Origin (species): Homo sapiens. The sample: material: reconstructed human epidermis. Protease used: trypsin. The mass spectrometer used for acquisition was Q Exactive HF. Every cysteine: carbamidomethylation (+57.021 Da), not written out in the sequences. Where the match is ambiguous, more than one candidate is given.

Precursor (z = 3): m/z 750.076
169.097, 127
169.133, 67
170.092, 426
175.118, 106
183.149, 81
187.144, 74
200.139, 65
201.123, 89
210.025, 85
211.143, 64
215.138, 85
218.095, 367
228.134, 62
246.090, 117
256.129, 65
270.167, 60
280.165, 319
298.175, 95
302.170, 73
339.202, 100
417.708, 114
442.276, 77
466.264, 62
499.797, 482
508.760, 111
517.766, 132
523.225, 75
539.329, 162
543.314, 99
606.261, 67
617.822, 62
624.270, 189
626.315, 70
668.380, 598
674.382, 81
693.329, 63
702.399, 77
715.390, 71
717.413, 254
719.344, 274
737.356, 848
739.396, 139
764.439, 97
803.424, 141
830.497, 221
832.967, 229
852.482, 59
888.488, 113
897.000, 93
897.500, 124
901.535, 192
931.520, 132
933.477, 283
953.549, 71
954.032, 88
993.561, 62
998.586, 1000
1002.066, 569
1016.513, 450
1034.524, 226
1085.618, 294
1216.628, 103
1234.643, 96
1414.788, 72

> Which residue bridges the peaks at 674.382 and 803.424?
The gap equals 129.042 and corresponds to glutamate (E), which has a residue mass of 129.043.

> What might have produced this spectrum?
1) NMPLQHLLEQIKELEKER: very strong, 99%

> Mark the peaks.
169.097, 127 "?"
169.133, 67 "?"
170.092, 426 "?"
175.118, 106 "y1"
183.149, 81 "?"
187.144, 74 "?"
200.139, 65 "?"
201.123, 89 "?"
210.025, 85 "?"
211.143, 64 "?"
215.138, 85 "?"
218.095, 367 "a2"
228.134, 62 "?"
246.090, 117 "b2"
256.129, 65 "?"
270.167, 60 "?"
280.165, 319 "?"
298.175, 95 "?"
302.170, 73 "?"
339.202, 100 "internal-PLQ"
417.708, 114 "?"
442.276, 77 "?"
466.264, 62 "y7^2"
499.797, 482 "?"
508.760, 111 "?"
517.766, 132 "?"
523.225, 75 "?"
539.329, 162 "?"
543.314, 99 "?"
606.261, 67 "?"
617.822, 62 "?"
624.270, 189 "?"
626.315, 70 "?"
668.380, 598 "y16^3"
674.382, 81 "y5"
693.329, 63 "?"
702.399, 77 "?"
715.390, 71 "?"
717.413, 254 "?"
719.344, 274 "?"
737.356, 848 "?"
739.396, 139 "?"
764.439, 97 "y12^2"
803.424, 141 "y6"
830.497, 221 "?"
832.967, 229 "y13^2"
852.482, 59 "?"
888.488, 113 "y14-NH3^2"
897.000, 93 "y14^2"
897.500, 124 "y14^2+i"
901.535, 192 "?"
931.520, 132 "y7"
933.477, 283 "?"
953.549, 71 "?"
954.032, 88 "?"
993.561, 62 "y16-NH3^2"
998.586, 1000 "?"
1002.066, 569 "y16^2"
1016.513, 450 "?"
1034.524, 226 "?"
1085.618, 294 "?"
1216.628, 103 "?"
1234.643, 96 "?"
1414.788, 72 "y11"